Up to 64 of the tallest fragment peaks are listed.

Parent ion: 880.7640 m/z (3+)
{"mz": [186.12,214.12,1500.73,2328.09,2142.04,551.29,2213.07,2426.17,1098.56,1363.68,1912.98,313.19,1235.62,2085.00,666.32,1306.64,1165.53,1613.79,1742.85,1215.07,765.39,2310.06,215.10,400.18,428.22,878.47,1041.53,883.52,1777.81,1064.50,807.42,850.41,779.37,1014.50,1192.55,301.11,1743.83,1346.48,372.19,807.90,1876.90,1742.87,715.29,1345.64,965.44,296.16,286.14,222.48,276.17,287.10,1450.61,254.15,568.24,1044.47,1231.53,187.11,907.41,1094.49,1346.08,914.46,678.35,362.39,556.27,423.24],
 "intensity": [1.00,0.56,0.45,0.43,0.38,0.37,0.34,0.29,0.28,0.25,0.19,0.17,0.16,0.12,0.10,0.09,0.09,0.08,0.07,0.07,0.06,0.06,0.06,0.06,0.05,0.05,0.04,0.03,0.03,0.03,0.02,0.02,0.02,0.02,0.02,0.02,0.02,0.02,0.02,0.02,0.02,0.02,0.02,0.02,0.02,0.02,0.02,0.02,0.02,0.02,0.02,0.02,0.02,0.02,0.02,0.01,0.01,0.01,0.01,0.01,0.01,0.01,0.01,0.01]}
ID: NVVDAGGDGIEIHGAHGYLVDQFTR
Conf.: high
Could also be: n/a
Mods: none
Calculated mass: 2639.2728 Da
Share of listed intensity explained: 83%
Backbone bonds with an ion: 21 of 24
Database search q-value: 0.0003
Assignments: 186.12 a2; 214.12 b2; 1500.73 y13; 2328.09 y22; 2142.04 y20; 551.29 y4; 2213.07 y21; 1098.56 y9; 1363.68 y12; 1912.98 y17; 313.19 b3; 1235.62 y10; 2085.00 y19; 666.32 y5; 1306.64 y11; 1742.85 y15; 765.39 y6; 2310.06 y22-H2O; 215.10 internal VD; 428.22 b4; 878.47 y7; 1041.53 y8; 807.42 y14²⁺; 1014.50 y18²⁺; 301.11 internal DAGG; 296.16 b3-NH3; 286.14 internal VDA; 276.17 y2; 287.10 internal GGDG; 187.11 internal VD-CO; 556.27 b6; 423.24 y3

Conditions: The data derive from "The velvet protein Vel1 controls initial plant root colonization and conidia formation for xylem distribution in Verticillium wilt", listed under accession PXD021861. The origin of the sample is Verticillium dahliae JR2. Recorded for this sample: strain: JR2; material: mycelium; medium: potato dextrose medium; time: 72 h growth; extract: GFP-Trap affinity pull-down. Enzyme used for proteolysis: trypsin. Spectra were acquired on Q Exactive HF. Fragment peaks have been charge-reduced to 1+ wherever their charge could be determined.